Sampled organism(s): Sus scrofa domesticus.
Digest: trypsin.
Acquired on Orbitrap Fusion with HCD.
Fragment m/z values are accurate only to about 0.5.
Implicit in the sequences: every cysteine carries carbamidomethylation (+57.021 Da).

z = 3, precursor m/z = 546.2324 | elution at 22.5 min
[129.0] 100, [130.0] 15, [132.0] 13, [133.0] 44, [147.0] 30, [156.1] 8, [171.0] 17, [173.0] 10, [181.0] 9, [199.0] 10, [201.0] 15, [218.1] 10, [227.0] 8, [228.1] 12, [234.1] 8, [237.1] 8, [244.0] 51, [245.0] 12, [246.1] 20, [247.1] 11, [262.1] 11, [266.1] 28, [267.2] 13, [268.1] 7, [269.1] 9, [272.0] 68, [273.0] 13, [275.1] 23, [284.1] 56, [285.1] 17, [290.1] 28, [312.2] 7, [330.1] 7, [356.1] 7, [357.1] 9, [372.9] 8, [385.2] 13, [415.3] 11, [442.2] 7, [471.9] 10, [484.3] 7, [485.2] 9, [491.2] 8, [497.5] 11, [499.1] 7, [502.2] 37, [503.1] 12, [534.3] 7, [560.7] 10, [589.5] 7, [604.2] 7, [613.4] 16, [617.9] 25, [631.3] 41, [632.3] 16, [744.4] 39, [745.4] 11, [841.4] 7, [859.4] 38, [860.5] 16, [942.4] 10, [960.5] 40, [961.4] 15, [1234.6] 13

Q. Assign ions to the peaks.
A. 129.0 -> y1-H2O, 272.0 -> b2-H2O, 284.1 -> y2, 631.3 -> y5, 960.5 -> y8, 744.4 -> y6, 859.4 -> y7, 502.2 -> y4, 147.0 -> y1, 290.1 -> b2, 266.1 -> y2-H2O, 617.9 -> y11 2+, 613.4 -> y5-H2O, 632.3 -> y5 iso1, 860.5 -> y7 iso1, 961.4 -> y8 iso1, 1234.6 -> y11, 385.2 -> b3-H2O, 503.1 -> y4 iso1, 415.3 -> y3, 745.4 -> y6 iso1, 262.1 -> a2, 942.4 -> y8-H2O, 471.9 -> y8-H2O 2+, 560.7 -> y9 2+, 372.9 -> y6 2+, 442.2 -> b4-H2O, 589.5 -> y10 2+, 499.1 -> b5-H2O, 841.4 -> y7-H2O, 484.3 -> y4-H2O

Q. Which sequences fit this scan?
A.
  ECIGGCTDLESMHK, probability 99%

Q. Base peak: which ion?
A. m/z 129.0 is assigned as y1-H2O, that is, the last residue (K), charge 1+ after loss of water.

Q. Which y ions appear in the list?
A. y1, y2, y3, y4, y5, y6, y7, y8, y9, y10 and y11.

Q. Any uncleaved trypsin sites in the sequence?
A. There are none.